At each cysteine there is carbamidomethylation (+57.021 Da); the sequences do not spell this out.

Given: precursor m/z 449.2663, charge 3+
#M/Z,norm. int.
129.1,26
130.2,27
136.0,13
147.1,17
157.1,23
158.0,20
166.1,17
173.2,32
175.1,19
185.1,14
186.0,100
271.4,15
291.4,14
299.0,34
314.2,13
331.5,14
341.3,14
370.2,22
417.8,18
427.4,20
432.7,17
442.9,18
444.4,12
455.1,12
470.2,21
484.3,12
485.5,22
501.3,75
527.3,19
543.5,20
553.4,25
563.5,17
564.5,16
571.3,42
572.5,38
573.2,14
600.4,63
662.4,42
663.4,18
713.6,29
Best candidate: RAIETLGPTFIK, 99%
Theoretical neutral mass: 1344.7765 Da | Backbone bonds with an ion: 4 of 11 | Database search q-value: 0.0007
Assigned peaks: 129.1: a1 or y1-18; 147.1: y1; 341.3: b3; 470.2: b4 or b9^2; 553.4: b5-18; 571.3: b5; 600.4: b11^2; 662.4: y6; 663.4: y6+i

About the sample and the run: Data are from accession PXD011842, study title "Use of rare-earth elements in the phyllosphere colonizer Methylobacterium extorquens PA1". Sampled organism(s): Methylorubrum extorquens PA1. Sample conditions: strain: PA1; material: bacterial cells. The proteins were cleaved with trypsin. Spectra were acquired by HCD fragmentation; the instrument was Orbitrap Fusion. The fragment scans are low resolution (about ±0.5 m/z).